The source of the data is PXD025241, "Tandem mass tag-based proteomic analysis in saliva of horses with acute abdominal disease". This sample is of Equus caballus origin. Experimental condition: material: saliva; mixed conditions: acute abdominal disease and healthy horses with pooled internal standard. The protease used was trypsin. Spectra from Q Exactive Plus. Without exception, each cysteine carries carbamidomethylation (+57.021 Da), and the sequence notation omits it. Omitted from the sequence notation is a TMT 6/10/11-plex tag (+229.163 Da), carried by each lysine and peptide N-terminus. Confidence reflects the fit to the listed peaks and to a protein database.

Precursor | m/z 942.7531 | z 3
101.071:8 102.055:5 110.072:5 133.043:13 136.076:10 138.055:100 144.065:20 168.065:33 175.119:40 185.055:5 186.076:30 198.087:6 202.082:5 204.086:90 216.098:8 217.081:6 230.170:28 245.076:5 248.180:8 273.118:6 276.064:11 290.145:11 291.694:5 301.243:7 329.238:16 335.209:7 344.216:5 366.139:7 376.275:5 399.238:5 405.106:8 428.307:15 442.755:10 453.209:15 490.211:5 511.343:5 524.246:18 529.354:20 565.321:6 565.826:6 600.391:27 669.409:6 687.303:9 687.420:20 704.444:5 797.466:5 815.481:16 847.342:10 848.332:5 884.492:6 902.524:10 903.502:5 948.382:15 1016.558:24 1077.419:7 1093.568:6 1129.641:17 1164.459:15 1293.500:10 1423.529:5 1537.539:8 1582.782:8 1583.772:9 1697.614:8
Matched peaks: 101.071 [immonium Q] | 102.055 [immonium E] | 133.043 [immonium C(cam)] | 136.076 [immonium Y] | 175.119 [y1] | 198.087 [internal SQ-H2O] | 202.082 [internal SN] | 216.098 [internal SQ] | 217.081 [internal ES] | 230.170 [intact tag] | 245.076 [internal DE] | 273.118 [y2-NH3] | 276.064 [internal CD] | 290.145 [y2] | 301.243 [a1] | 329.238 [b1] | 405.106 [internal CDE] | 428.307 [b2] | 453.209 [y3] | 511.343 [b3-H2O] | 524.246 [y4] | 529.354 [b3] | 600.391 [b4] | 669.409 [b5-H2O] | 687.303 [y5] | 687.420 [b5] | 797.466 [b6-H2O] | 815.481 [b6] | 847.342 [y6] | 884.492 [b7-H2O] | 902.524 [b7] | 948.382 [y7] | 1016.558 [b8] | 1077.419 [y8] | 1129.641 [b9] | 1164.459 [y9] | 1293.500 [y10] | 1697.614 [y13]
Match: VVTASQSNICDEESETCYAYDR
Posterior probability: 99%
Formula: C113[13C]4H181N30[15N]O46S2; Theoretical neutral mass: 2825.2323 Da; Error: +1.8 ppm; Intensity explained: 54%; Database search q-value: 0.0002; Cleavage: one end was not made by the enzyme